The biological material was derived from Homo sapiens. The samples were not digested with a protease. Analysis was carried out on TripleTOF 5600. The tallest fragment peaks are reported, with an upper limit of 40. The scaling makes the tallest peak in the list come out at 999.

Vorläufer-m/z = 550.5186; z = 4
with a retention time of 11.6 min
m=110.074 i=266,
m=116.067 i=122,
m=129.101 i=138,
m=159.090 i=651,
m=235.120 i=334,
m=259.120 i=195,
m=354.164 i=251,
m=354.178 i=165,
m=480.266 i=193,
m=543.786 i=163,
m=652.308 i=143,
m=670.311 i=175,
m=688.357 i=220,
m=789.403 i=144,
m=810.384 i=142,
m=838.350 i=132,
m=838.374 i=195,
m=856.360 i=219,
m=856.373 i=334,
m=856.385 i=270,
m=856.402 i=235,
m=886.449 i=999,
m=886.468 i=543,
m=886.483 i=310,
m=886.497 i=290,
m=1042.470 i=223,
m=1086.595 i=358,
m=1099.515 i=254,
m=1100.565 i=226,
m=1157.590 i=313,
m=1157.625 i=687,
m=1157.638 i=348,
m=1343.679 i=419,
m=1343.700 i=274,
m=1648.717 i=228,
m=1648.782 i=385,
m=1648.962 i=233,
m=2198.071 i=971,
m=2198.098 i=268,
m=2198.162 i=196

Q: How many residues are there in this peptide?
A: 20 amino acid residues.

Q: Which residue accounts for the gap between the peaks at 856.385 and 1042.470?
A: Peak-to-peak difference 186.085; matches tryptophan (W), residue mass 186.079.

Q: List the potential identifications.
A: HPHGGPSWWASLPTHAAHRP [high, 99%]

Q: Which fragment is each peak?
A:
480.27  y4
688.36  y6 +HA
789.40  y7 +T
886.47  y8 +P
1086.60  y10 +SL
543.79  y10²⁺
1157.63  y11 +A
1343.70  y12 +W
235.12  b2 +HP
670.31  b7
856.39  b8 +W
1042.47  b9 +W
1648.78  b15
354.16  b3-H2O
652.31  b7-H2O
838.37  b8-H2O
110.07  Imm-H
159.09  Imm-W

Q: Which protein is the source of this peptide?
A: Transmembrane protein PVRIG (PVRIG, Q6DKI7), residues 249 to 268.

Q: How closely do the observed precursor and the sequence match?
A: Referenced to the computed m/z of 550.5240, the error is -9.9 ppm.

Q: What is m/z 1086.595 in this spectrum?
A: At m/z 1086.595: y10, corresponding to the last 10 residues (SLPTHAAHRP), charge 1+.

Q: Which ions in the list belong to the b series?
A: b2, b7, b8, b9 and b15.